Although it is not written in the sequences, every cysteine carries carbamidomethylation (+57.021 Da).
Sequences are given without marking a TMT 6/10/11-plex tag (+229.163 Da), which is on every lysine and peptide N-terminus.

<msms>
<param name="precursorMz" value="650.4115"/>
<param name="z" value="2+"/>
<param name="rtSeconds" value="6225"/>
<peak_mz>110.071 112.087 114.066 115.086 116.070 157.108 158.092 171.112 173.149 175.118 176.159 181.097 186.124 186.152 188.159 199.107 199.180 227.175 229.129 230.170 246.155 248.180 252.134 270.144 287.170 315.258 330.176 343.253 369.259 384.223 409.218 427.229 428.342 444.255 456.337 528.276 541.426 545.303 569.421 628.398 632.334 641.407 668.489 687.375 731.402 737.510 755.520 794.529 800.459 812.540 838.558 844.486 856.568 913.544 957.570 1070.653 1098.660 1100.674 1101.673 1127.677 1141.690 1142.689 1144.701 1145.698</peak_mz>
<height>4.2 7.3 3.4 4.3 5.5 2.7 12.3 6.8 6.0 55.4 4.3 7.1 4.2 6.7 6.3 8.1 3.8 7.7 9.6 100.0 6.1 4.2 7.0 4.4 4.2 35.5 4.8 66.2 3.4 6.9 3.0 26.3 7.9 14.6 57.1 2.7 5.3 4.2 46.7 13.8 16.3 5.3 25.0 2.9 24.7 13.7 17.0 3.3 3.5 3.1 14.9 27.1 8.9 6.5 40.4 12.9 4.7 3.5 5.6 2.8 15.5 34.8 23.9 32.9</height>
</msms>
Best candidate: LLIVSTPTAR
Confidence: high
Alternative assignments: none close
Chemical formula: C56[13C]4H107N14[15N]O16
Precursor mass error: -3.1 ppm
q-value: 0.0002
Source protein: Sushi-repeat-containing protein SRPX (Srpx, Q9R0M3)
Location: 342-351
Organism: Mus musculus
Neutral mass: 1298.808 Da
Order taken from the database: P7-T8
Fragment ions: 112.087 -> R-NH3 immonium | 157.108 -> y1-H2O | 158.092 -> y1-NH3 | 171.112 -> int. TP-CO | 175.118 -> y1 | 181.097 -> int. TP-H2O | 199.107 -> int. TP | 199.180 -> int. LI-CO | 227.175 -> int. LI | 229.129 -> y2-NH3 | 230.170 -> whole tag | 246.155 -> y2 | 252.134 -> int. PTA-H2O | 270.144 -> int. PTA | 315.258 -> a1 | 330.176 -> y3-NH3 | 343.253 -> b1 | 427.229 -> y4-NH3 | 428.342 -> a2 | 444.255 -> y4 | 456.337 -> b2 | 528.276 -> y5-NH3 | 541.426 -> a3 | 545.303 -> y5 | 569.421 -> b3 | 632.334 -> y6 | 641.407 -> p-H2O++ | 668.489 -> b4 | 731.402 -> y7 | 737.510 -> b5-H2O | 755.520 -> b5 | 838.558 -> b6-H2O | 844.486 -> y8 | 856.568 -> b6 | 957.570 -> y9

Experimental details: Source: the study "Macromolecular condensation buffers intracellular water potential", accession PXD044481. The sample derives from Mus musculus. Lysis in urea, Lys-C/trypsin digestion, TMT10plex labelling, pooled, basic pH reverse-phase fractionation into 18 fractions, nanoLC-MS/MS on Q Exactive Plus, data-dependent acquisition. Experimental condition: material: primary lung fibroblasts; tmt channels: control, hypoosmotic, hyperosmotic, low temperature, high temperature (duplicates) mixed in one run. Cleavage enzyme: trypsin. Fragmented using HCD.